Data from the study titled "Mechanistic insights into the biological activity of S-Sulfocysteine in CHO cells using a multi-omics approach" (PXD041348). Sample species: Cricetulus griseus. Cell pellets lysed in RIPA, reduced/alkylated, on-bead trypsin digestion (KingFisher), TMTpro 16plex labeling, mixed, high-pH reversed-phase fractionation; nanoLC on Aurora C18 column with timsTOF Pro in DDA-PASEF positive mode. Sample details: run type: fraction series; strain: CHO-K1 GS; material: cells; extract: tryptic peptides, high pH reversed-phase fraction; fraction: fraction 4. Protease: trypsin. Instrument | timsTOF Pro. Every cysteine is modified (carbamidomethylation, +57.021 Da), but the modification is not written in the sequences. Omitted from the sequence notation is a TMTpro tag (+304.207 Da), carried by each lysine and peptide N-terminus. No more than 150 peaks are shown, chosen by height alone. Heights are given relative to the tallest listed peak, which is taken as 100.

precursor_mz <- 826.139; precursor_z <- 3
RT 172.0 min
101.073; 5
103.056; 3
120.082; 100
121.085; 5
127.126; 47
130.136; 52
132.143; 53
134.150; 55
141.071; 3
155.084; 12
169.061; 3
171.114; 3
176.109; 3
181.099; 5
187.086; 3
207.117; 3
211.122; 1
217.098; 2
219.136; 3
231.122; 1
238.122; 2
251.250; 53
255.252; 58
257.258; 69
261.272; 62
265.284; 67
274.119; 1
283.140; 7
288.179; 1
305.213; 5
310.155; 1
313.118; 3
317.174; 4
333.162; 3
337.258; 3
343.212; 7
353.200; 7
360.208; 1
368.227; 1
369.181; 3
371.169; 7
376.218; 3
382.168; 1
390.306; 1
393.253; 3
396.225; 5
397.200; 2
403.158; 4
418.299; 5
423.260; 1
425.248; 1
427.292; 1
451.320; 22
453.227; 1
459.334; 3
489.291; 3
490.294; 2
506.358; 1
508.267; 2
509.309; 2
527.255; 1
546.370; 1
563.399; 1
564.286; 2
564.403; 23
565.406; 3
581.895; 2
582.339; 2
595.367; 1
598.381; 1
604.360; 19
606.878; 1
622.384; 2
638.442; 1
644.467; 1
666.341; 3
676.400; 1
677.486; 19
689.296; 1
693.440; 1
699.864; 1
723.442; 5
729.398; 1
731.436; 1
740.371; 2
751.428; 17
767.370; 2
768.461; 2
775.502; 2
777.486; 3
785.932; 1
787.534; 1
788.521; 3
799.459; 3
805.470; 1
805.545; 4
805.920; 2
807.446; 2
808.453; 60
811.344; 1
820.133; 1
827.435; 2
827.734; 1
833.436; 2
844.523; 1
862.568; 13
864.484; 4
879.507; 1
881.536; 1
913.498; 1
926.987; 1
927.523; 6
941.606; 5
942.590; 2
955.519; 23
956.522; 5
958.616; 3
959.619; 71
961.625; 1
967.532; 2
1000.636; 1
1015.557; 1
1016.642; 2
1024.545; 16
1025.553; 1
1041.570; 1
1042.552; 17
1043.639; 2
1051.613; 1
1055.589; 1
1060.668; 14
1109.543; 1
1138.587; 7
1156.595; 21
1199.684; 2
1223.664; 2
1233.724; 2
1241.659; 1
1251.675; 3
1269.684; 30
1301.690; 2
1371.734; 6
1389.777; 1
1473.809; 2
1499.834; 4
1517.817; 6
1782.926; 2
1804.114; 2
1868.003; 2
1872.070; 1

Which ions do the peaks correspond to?
451.320 -> y1 +K; 564.403 -> y2 +L; 677.486 -> y3 +L; 805.545 -> y4 +Q; 862.568 -> y5 +G; 959.619 -> y6 +P; 1060.668 -> y7 +T; 418.299 -> b1 +I; 604.360 -> b3 +AD; 751.428 -> b4 +F; 808.453 -> b5 +G; 955.519 -> b6 +F; 1042.552 -> b7 +S; 1156.595 -> b8 +N; 1269.684 -> b9 +L; 787.534 -> y4-H2O; 788.521 -> y4-NH3; 942.590 -> y6-NH3; 1043.639 -> y7-NH3; 595.367 -> y8-H2O++; 1024.545 -> b7-H2O; 1138.587 -> b8-H2O; 1251.675 -> b9-H2O; 390.306 -> a1; 927.523 -> a6; 820.133 -> prec-H2O+++; 283.140 -> int. PGQ; 396.225 -> int. PGQL; 509.309 -> int. PGQLL; 120.082 -> imm(F); 305.213 -> cleaved tag; 127.126 -> reporter; 130.136 -> reporter; 132.143 -> reporter; 134.150 -> reporter; 121.085 -> imm(F) iso1; 565.406 -> y2 iso1; 956.522 -> b6 iso1; 1025.553 -> b7-H2O iso1

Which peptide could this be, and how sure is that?
  IADFGFSNLFTPGQLLK	99%